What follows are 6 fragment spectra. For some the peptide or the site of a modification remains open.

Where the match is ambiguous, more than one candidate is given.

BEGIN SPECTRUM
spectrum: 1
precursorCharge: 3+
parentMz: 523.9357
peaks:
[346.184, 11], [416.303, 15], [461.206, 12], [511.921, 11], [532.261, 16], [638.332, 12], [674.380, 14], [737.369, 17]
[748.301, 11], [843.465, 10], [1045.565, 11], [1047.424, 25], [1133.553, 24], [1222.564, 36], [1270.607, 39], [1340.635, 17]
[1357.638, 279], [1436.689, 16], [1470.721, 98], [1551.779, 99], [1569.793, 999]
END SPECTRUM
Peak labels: y8 (1133.553); y9 (1270.607); y10 (1357.638); y11 (1470.721); b10 2+ (638.332); precursor (1569.793)
Proposed sequence: VLSHTEEHKK[+86.0368]FE (20%) or VLSHTEEHK[+86.0368]KFE (15%) or other (65%)

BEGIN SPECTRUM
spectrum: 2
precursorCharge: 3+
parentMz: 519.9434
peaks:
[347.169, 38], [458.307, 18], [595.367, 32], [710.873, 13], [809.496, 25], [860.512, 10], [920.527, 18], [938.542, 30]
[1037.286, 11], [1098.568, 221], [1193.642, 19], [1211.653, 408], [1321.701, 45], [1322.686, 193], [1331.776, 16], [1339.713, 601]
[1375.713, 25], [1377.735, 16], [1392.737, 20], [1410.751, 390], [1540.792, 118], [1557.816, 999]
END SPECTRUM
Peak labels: y4 (458.307); y5 (595.367); y6 (809.496); y7 (938.542); y8 (1098.568); y9 (1211.653); y10 (1339.713); y11 (1410.751); b3 (347.169); y7-H2O (920.527); y9-H2O (1193.642); y10-H2O (1321.701); y10-NH3 (1322.686); y11-H2O (1392.737); precursor (1557.816)
Proposed sequence: FAQLC[+57.0215]EK[+86.0368]HGILR (90%)
Backbone bonds with an ion: 8 of 11 | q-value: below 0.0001 | Order taken from the database: G9-R12

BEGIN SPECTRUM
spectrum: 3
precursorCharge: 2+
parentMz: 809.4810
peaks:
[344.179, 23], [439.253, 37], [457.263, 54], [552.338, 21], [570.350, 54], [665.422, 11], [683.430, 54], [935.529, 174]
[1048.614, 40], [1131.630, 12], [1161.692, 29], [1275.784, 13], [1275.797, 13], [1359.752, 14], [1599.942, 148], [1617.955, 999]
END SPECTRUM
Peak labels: y8 (935.529); y9 (1048.614); y10 (1161.692); b2 (344.179); b3 (457.263); b4 (570.350); b5 (683.430); b9 (1131.630); b3-H2O (439.253); b4-H2O (552.338); b5-H2O (665.422); precursor (1617.955)
Proposed sequence: EK[+86.0368]LILPHVDVQLK (35%) or other (65%)

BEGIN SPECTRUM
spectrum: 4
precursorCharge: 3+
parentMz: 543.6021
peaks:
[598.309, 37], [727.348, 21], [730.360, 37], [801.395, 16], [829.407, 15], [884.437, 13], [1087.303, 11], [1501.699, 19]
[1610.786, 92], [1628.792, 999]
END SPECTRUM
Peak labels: y4 (598.309); y5 (727.348); b5 (730.360); b6 (801.395); b7-H2O (884.437); precursor (1628.792)
Proposed sequence: K[+86.0368]KEEEATEWQHK (25%) or KK[+86.0368]EEEATEWQHK (15%) or other (60%)

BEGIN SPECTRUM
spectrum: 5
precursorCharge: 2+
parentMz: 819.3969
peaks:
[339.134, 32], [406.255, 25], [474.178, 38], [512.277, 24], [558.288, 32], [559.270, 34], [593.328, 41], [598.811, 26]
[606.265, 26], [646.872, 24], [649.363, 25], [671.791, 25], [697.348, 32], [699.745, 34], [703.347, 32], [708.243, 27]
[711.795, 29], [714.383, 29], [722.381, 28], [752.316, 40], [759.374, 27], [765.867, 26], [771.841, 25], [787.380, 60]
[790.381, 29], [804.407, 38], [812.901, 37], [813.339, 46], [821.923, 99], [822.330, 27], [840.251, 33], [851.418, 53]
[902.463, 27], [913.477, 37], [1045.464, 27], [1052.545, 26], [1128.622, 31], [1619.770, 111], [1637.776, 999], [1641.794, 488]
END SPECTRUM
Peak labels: y5 (593.328); y6 (722.381); y7 (851.418); b4 (474.178); b6 (787.380); b8 (1045.464); precursor (1637.776)
Proposed sequence: SEEQLK[+72.0211]EEGIEFK (40%) or other (60%)

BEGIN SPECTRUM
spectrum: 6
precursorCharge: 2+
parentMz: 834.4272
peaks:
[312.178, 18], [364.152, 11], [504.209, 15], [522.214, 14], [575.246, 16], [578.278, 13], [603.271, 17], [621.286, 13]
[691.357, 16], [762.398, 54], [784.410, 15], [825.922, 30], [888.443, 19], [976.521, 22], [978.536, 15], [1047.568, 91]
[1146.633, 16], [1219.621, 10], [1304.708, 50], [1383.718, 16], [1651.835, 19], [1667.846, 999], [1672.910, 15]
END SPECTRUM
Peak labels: y2 (312.178); y4 (578.278); y5 (691.357); y6 (762.398); y7 (976.521); y8 (1047.568); y9 (1146.633); y11 (1304.708); b3 (364.152); b5 (522.214); b6 (621.286); b11 (1219.621); b5-H2O (504.209); b6-H2O (603.271); b8-H2O (888.443); precursor-NH3 2+ (825.922); precursor (1667.846)
Proposed sequence: TFDSAVAK[+86.0368]ALEHHR (90%)
Backbone bonds with an ion: 9 of 13 | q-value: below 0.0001 | From protein: MICOS complex subunit Mic60 (Immt, Q8CAQ8) | Order taken from the database: T1-D3, S4-A5, H13-R14

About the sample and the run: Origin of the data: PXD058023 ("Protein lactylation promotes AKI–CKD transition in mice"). The sample derives from Mus musculus. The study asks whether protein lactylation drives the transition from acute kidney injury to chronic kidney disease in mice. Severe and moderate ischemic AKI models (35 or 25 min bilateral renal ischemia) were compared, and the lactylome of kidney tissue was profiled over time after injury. Cleaved with trypsin. The data come from timsTOF Pro. Peaks come from MaxQuant's processed lists, in which most multiply charged fragments are given as 1+.